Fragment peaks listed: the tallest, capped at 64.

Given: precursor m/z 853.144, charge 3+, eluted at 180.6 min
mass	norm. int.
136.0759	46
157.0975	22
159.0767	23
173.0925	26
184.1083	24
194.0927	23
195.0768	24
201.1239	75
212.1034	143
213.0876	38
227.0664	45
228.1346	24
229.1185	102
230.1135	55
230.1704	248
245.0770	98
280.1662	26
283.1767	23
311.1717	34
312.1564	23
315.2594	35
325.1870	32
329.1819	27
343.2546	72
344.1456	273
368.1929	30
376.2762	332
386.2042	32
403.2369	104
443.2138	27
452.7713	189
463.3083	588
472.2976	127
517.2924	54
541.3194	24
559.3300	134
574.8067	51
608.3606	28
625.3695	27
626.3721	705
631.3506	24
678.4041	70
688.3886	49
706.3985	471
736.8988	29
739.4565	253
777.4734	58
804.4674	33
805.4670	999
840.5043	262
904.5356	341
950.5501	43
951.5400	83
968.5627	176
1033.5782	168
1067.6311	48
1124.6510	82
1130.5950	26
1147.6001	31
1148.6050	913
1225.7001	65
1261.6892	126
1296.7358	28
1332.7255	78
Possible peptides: {"(+229.16)-IESFVVEDIATGVQTLYSK(+229.16)": "secure, 99%"}
Elemental formula: C111[13C]8H191N23[15N]2O36 | Share of listed intensity explained: 91% | Protein: Antiviral innate immune response receptor RIG-I (RIGI, O95786) | Measured neutral mass: 2556.410 Da
Marked peaks:
mz,ion
376.2762,y1
463.3083,y2
626.3721,y3
739.4565,y4
840.5043,y5
968.5627,y6
1067.6311,y7
1124.6510,y8
1225.7001,y9
1296.7358,y10
343.2546,b1
472.2976,b2
559.3300,b3
706.3985,b4
805.4670,b5
904.5356,b6
1033.5782,b7
1148.6050,b8
1261.6892,b9
1332.7255,b10
608.3606,y3-H2O
950.5501,y6-H2O
951.5400,y6-NH3
541.3194,b3-H2O
688.3886,b4-H2O
1130.5950,b8-H2O
315.2594,a1
678.4041,a4
777.4734,a5
157.0975,internal GV
159.0767,internal TG
173.0925,internal AT
201.1239,internal VE-CO
212.1034,internal QT-H2O
227.0664,internal ED-H2O
228.1346,internal VQ
229.1185,internal VE
230.1135,internal QT
245.0770,internal ED
311.1717,internal VQT-H2O
329.1819,internal VQT
344.1456,internal VED
386.2042,internal TGVQ
443.2138,internal VVED
136.0759,imm Y
230.1704,whole tag

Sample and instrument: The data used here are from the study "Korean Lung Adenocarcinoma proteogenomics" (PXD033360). Sample source (organism): Homo sapiens. Sample details: material: lung tissue; clinical group: never-smoker lung adenocarcinoma without EGFR or ALK alteration; extract: tryptic peptides, high-pH reversed-phase fraction, global proteome; fraction: 7. The digest was prepared with trypsin. Tandem mass spectra were obtained on Q Exactive by means of HCD fragmentation.